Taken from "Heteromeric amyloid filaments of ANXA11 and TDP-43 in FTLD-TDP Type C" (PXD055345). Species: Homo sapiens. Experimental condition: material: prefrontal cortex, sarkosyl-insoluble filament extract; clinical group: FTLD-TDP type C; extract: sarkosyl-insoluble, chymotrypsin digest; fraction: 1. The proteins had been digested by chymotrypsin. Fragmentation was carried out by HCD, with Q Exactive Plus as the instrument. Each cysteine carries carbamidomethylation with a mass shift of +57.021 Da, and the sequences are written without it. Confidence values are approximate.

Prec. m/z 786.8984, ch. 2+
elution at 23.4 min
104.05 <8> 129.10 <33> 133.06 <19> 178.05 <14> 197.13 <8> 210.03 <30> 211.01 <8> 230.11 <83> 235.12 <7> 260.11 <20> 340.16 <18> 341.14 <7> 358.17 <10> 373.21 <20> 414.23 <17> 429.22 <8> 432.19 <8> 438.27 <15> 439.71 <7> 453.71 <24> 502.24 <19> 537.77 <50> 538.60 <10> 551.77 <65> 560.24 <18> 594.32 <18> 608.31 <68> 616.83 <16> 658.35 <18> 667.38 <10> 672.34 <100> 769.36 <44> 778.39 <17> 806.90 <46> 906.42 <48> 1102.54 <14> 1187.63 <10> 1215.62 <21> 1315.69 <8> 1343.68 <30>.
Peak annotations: 133.06 is y1 +N; 230.11 is y2 +P; 358.17 is y3 +Q; 667.38 is y6 +PVI; 429.22 is b4; 769.36 is b7 +PQD; 906.42 is b8 +H; 453.71 is b8²⁺; 502.24 is b9²⁺ +P; 1102.54 is b10 +V; 551.77 is b10²⁺; 1215.62 is b11 +I; 608.31 is b11²⁺; 1343.68 is b12 +Q; 672.34 is b12²⁺; 340.16 is y3-H2O; 341.14 is y3-NH3; 1187.63 is a11; 1315.69 is a12; 778.39 is parent-NH3²⁺; 197.13 is int PV; 235.12 is int HP; 438.27 is int PVIQ
Top candidate: RSANPQDHPVIQPN
Posterior probability: 0.99
PTMs: none; Molecular formula: C66H105N23O22; Calculated monoisotopic mass: 1571.7805 Da; Precursor mass error: +1.1 ppm; Explained intensity: 66%; Bond coverage: 8 of 13; Taxon: Homo sapiens; Neutral mass: 1571.782 Da; Peptide ends: one end was not made by the enzyme